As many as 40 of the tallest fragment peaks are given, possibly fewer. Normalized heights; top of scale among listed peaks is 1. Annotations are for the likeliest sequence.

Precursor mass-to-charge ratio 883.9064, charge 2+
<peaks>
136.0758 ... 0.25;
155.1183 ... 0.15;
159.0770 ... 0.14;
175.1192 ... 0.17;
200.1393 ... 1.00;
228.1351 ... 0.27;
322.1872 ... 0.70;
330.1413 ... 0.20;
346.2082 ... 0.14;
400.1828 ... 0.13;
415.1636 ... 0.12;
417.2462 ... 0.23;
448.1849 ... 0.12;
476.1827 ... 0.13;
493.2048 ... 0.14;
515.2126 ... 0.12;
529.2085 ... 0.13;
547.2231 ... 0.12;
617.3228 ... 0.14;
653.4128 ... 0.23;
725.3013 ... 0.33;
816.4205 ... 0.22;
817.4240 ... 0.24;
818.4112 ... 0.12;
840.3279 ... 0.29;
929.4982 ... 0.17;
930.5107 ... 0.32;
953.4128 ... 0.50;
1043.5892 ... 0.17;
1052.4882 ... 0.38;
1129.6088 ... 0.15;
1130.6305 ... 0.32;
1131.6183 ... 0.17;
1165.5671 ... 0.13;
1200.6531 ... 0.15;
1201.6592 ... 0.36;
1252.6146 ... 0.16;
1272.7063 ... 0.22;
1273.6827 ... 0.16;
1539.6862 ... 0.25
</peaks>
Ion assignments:
y1 +R: 175.1192
y2 +F: 322.1872
y6: 725.3013
y7 +D: 840.3279
y8 +L: 953.4128
y9 +V: 1052.4882
y10 +L: 1165.5671
y11 +S: 1252.6146
y14 +GDD: 1539.6862
b2 +(cam)-GL: 228.1351
b4 +GD: 400.1828
b5 +D: 515.2126
a2: 200.1393
Best match: (cam)-GLGDDSLVLDC(cam)GADFR
Match confidence: leaning
Competing matches: none found

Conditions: The sample analysed here came from Streptomyces peucetius subsp. caesius. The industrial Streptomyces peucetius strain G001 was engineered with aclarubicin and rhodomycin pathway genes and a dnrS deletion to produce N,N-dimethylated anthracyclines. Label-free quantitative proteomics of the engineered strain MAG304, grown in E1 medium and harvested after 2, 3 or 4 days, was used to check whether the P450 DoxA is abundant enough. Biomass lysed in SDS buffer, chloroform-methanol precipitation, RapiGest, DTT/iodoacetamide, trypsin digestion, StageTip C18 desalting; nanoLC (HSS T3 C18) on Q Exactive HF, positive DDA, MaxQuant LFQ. The digesting enzyme was trypsin. How were the spectra acquired? On Q Exactive HF, using HCD.